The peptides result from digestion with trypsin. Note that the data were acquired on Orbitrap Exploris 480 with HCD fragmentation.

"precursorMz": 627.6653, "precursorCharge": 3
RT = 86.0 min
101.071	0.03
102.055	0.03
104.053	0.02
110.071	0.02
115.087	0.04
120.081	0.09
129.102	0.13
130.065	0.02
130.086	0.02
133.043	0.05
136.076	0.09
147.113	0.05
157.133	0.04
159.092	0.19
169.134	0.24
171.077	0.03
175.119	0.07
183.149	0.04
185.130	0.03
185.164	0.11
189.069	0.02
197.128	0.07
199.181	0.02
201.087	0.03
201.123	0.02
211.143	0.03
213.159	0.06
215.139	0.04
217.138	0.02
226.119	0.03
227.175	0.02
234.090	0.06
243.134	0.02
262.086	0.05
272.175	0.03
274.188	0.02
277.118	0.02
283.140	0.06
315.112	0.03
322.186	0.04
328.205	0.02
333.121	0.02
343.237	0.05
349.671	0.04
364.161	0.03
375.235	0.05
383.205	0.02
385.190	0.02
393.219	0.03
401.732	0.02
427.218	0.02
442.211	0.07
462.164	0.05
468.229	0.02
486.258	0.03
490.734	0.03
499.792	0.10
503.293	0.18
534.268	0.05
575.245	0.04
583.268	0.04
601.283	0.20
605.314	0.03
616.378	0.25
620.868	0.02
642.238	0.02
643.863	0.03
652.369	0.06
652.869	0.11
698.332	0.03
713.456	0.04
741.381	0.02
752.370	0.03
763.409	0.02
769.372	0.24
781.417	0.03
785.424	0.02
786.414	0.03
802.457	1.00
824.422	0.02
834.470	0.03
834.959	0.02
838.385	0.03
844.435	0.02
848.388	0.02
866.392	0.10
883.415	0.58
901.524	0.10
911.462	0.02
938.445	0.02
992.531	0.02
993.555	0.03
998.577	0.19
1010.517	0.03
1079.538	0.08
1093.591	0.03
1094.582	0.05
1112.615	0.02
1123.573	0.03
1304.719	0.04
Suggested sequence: KIEDDPANPVWLQTVR
Estimated probability: 0.99
Runners-up: none in contention
PTMs: none | Formula: C84H133N23O26 | Precursor error: -2.7 ppm | Explained intensity: 65% | Bond coverage: 12 of 15 | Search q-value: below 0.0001
Interpreted peaks: immonium Q (101.07), immonium E (102.06), immonium W (159.09), internal-PV-CO (169.13), y1 (175.12), internal-PV (197.13), internal-TV (201.12), internal-IE-CO (215.14), internal-IE (243.13), y2 (274.19), internal-PAN (283.14), a3 (343.24), b6 2+ (349.67), y3 (375.24), internal-PVW (383.21), b7 2+ (385.19), y6-NH3 2+ (393.22), y6 2+ (401.73), b8 2+ (442.21), b4 (486.26), b9 2+ (490.73), y8 2+ (499.79), y4 (503.29), b5-H2O (583.27), b5 (601.28), y5 (616.38), b6 (698.33), a7 (741.38), b7 (769.37), y6-NH3 (785.42), y6 (802.46), b8-NH3 (866.39), b8 (883.42), y7 (901.52), y8 (998.58), b10 (1079.54), y9 (1112.62)